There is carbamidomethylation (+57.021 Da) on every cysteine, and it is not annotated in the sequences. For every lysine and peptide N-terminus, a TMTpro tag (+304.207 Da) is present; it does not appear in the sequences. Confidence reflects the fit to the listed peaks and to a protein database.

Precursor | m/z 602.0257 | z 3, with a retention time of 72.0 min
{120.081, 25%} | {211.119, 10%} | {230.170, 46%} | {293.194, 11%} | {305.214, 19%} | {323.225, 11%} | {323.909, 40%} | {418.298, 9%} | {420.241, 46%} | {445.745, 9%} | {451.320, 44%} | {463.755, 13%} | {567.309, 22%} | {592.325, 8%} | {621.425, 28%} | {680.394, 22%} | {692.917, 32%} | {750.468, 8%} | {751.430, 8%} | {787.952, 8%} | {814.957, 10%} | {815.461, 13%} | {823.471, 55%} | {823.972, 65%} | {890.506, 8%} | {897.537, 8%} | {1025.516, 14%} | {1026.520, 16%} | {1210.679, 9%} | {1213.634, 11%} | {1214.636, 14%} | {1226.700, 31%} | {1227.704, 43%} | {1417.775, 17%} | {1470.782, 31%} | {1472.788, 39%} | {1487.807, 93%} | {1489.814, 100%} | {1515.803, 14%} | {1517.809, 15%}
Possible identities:
  DFIARFEGLK, 50%
  DFLARFEGLK, 50%
Mass alone cannot separate the I and L versions.
Measured neutral mass: 1803.055 Da
Peak annotations for the leading candidate:
  451.320 y(1)
  621.425 y(3)
  750.468 y(4)
  897.537 y(5)
  692.917 y(9)++
  420.241 b(1)
  567.309 b(2)
  680.394 b(3)
  751.430 b(4)
  592.325 b(7)++
  890.506 b(5)-NH3
  120.081 imm. F
  305.214 intact tag

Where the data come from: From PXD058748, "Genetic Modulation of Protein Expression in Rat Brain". Organism(s): Rattus norvegicus. Sample details: material: whole brain. Cleaved with trypsin. Fragmentation was carried out by HCD, with Orbitrap Fusion as the instrument.